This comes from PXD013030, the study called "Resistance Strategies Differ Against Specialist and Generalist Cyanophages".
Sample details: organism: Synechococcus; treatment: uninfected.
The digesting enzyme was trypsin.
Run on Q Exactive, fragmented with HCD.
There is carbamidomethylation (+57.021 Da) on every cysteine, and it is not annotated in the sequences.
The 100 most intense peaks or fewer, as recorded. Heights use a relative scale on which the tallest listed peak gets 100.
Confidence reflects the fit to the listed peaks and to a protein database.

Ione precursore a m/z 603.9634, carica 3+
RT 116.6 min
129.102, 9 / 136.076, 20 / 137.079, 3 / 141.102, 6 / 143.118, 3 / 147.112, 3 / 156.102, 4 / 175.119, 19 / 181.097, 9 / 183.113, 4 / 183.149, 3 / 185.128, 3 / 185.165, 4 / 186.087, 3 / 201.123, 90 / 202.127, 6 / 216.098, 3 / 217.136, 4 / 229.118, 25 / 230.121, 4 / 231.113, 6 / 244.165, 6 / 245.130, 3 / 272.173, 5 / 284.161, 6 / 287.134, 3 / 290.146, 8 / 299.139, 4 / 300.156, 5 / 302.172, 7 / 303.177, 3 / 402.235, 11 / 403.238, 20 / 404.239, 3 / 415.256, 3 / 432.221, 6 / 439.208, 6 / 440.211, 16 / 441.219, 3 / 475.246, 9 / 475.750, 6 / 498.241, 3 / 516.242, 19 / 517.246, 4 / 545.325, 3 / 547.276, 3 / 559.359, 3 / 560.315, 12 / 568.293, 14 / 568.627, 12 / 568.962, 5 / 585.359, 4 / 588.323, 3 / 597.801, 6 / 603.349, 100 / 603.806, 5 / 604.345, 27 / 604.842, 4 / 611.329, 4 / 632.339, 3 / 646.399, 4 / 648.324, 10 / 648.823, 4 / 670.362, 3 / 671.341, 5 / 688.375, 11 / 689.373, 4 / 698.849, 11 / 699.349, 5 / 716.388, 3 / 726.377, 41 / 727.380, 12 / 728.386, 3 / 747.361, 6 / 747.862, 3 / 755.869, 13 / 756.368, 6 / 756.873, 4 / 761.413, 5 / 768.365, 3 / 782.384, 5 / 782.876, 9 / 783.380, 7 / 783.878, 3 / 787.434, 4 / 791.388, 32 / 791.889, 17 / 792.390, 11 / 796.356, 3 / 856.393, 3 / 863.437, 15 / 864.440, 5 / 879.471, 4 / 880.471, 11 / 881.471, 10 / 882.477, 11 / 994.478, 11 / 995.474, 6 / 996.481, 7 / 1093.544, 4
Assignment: DIANTTTVMHPIPEDR, 0.99
PTMs: none
Error: -2.4 ppm
Intensity explained: 51%
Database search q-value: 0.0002
Measured neutral mass: 1808.868 Da
Fragment ions: 175.119 = y1 | 185.128 = internal IA | 186.087 = internal AN | 201.123 = a2 | 202.127 = a2 isotope | 216.098 = internal NT | 229.118 = b2 | 230.121 = b2 isotope | 284.161 = internal TTV-18 | 287.134 = internal ANT | 290.146 = y2 | 300.156 = b3 | 302.172 = internal TTV | 303.177 = internal TTV isotope | 432.221 = y7^2 | 516.242 = y4 | 517.246 = y4 isotope | 547.276 = y9^2 | 597.801 = y10^2 | 648.324 = y11^2 | 648.823 = y11^2 isotope | 698.849 = y12^2 | 699.349 = y12^2 isotope | 726.377 = y6 | 727.380 = y6 isotope | 728.386 = y6 2nd isotope | 747.361 = y13-17^2 | 747.862 = y13-17^2 isotope | 755.869 = y13^2 | 756.368 = y13^2 isotope | 756.873 = y13^2 2nd isotope | 782.384 = y14-18^2 | 782.876 = y14-17^2 | 783.380 = y14-17^2 isotope | 783.878 = y14-17^2 2nd isotope | 791.388 = y14^2 | 791.889 = y14^2 isotope | 792.390 = y14^2 2nd isotope | 863.437 = y7 | 864.440 = y7 isotope | 994.478 = y8 | 995.474 = y8 isotope | 996.481 = y8 2nd isotope | 1093.544 = y9